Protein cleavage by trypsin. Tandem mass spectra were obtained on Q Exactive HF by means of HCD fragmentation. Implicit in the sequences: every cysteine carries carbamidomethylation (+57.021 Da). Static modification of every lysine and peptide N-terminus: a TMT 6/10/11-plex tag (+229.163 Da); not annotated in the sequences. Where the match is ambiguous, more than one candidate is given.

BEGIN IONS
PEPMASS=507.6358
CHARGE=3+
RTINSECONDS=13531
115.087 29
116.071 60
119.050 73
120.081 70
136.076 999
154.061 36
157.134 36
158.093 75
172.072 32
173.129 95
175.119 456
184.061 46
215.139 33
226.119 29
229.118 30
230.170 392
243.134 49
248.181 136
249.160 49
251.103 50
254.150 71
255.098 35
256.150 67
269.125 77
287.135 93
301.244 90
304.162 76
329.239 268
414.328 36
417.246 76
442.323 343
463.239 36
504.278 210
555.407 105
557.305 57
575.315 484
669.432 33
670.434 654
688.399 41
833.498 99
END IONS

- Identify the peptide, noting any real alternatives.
    VLIDYIASIER (confidence 0.99)

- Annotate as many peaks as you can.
  136.076 imm(Y) | 158.093 y1-NH3 | 175.119 y1 | 215.139 IE-CO internal | 229.118 ID internal | 230.170 tag ion | 243.134 IE internal | 287.135 y2-NH3 | 301.244 a1 | 304.162 y2 | 329.239 b1 | 414.328 a2 | 417.246 y3 | 442.323 b2 | 504.278 y4 | 555.407 b3 | 557.305 y5-H2O | 575.315 y5 | 670.434 b4 | 688.399 y6 | 833.498 b5